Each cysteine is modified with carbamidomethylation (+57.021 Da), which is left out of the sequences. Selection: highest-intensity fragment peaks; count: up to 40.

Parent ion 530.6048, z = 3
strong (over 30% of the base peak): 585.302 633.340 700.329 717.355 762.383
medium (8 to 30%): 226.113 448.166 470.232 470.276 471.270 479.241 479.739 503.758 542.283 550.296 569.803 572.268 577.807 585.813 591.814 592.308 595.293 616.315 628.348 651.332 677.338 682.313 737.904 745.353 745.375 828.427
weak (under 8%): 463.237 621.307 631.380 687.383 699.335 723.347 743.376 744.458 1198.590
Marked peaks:
463.237  y4
633.340  y6 +GL
762.383  y7 +E
717.355  y13^2
470.276  b4
585.302  b5 +D
700.329  b6 +D
828.427  b7 +K
479.241  b8^2 +E
616.315  y6-17
745.353  y7-17
682.313  b6-18
470.232  b8-18^2
621.307  b11-17^2
Hits:
1. RLAEDDKEGLMANK, probability 0.99
Modified residues: none; Theoretical neutral mass: 1588.7879 Da; Precursor error: +2.9 ppm; Measured neutral mass: 1588.793 Da; Order taken from the database: L2-E4, G9-L10, M11-K14

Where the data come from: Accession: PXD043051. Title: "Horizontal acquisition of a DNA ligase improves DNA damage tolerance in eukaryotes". Sample species: Adineta vaga. Recorded for this sample: material: whole animal soluble protein extract. Digestion of the proteins employed trypsin. Tandem mass spectra were obtained on timsTOF Pro.